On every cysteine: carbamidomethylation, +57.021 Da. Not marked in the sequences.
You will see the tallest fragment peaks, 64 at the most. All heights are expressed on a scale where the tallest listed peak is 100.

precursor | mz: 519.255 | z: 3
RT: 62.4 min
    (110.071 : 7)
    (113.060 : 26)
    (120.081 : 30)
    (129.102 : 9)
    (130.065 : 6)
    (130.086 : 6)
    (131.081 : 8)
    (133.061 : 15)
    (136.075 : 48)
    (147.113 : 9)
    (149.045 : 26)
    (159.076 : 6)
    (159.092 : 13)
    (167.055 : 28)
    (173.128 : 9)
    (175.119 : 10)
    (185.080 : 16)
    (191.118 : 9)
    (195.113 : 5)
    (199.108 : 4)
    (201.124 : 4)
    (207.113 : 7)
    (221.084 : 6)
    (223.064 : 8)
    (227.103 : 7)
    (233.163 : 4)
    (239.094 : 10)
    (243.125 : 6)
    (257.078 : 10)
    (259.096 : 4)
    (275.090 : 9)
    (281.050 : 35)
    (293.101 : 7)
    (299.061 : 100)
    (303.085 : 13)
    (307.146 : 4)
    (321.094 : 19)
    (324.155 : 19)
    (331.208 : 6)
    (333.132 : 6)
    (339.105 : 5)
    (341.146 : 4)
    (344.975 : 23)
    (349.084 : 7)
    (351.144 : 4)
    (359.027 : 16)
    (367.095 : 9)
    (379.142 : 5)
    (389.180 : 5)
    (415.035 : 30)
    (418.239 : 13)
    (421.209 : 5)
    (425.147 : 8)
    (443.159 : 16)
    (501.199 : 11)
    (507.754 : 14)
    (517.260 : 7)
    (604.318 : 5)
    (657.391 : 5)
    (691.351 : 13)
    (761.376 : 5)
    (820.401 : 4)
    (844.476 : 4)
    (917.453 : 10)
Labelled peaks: y1 +R (175.12), y3 +GV (331.21), y4 +S (418.24), y5 +W (604.32), y6 +S (691.35), y7 +E (820.40), y8 +P (917.45), y9++ +P (507.75), a2 (191.12), imm(F) (120.08), imm(W) (159.09)
Putative peptide: FAPPEPPESWSGVR (prob. 0.99)
Modifications: none; Chemical formula: C72H102N18O21; Monoisotopic mass: 1554.7467 Da; Explained intensity: 16%; Backbone bonds with an ion: 8 of 13; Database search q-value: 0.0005; Source protein: Cocaine esterase (CES2, O00748); Location: 73-86; Taxon: Homo sapiens; Precursor neutral mass: 1554.743 Da; Residues the ladder does not order: F1-E5, G12-V13

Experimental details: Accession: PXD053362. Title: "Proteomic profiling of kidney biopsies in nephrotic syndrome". Sample origin: Homo sapiens. Kidney biopsies from children and adults with idiopathic nephrotic syndrome, classified as minimal change disease or focal segmental glomerulosclerosis across three age groups, were laser-microdissected into glomeruli and tubulointerstitium and analysed by label-free proteomics. The aim was to find proteomic patterns related to histological pattern and age. Conditions of this sample: material: laser-microdissected kidney biopsy tissue (FFPE); clinical group: idiopathic nephrotic syndrome. Proteins were subjected to digestion with trypsin. Note that the data were acquired on Orbitrap Exploris 480 with HCD fragmentation.